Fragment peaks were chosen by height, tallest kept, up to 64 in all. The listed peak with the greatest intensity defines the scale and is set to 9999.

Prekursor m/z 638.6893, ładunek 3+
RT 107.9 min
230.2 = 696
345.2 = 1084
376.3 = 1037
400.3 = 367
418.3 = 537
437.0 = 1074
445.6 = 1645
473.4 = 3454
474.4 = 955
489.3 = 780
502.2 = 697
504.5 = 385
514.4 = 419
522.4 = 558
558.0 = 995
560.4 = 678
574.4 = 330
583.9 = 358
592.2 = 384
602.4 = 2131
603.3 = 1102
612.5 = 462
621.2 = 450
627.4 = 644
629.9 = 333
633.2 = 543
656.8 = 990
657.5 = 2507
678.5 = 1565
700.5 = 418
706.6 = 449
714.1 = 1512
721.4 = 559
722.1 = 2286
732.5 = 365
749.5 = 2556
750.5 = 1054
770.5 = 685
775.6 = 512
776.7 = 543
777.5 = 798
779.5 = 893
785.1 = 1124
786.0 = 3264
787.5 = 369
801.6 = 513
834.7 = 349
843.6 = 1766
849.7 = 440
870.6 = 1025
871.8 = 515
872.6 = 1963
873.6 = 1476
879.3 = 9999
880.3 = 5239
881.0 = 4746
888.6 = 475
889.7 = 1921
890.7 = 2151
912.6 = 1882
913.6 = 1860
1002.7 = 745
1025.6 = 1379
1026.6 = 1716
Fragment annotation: 376.3 = y1; 889.7 = y5; 445.6 = y5++; 1002.7 = y6; 502.2 = y6++; 656.8 = y8++; 345.2 = b1; 602.4 = b3; 749.5 = b4; 912.6 = b5; 1025.6 = b6; 612.5 = y3-NH3; 775.6 = y4-NH3; 872.6 = y5-NH3; 732.5 = b4-NH3; 504.5 = b6-H2O++; 473.4 = y2 or b2; 603.3 = b3 isotope; 750.5 = b4 isotope
First choice: (tmt)-DQEFYIPYRPK(tmt)
Confidence: 99%
Calculated monoisotopic mass: 1913.0453 Da; Error: +0.4 ppm; Explained intensity: 30%; Bonds covered: 6 of 10; Protein: ATP-dependent RNA helicase DDX54 (DDX54, Q8TDD1); Observed mass: 1913.046 Da; Residues whose order the peaks leave open: Q2-E3, P7-P10

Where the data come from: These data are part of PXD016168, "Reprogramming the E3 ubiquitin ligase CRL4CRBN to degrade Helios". In terms of species, the sample is from Homo sapiens. Sample details: run type: fraction series; strain: Jurkat; material: cells; health: T-cell acute lymphoblastic leukemia cell line; time: 4 hours; tmt channels: vehicle (DMSO) x3, ALV1 1 µM, ALV2 1 µM; fraction: 19. Protease used: trypsin. The mass spectrometer used was Orbitrap Fusion Lumos, with CID as the fragmentation method. Fragment m/z values are accurate only to about 0.5.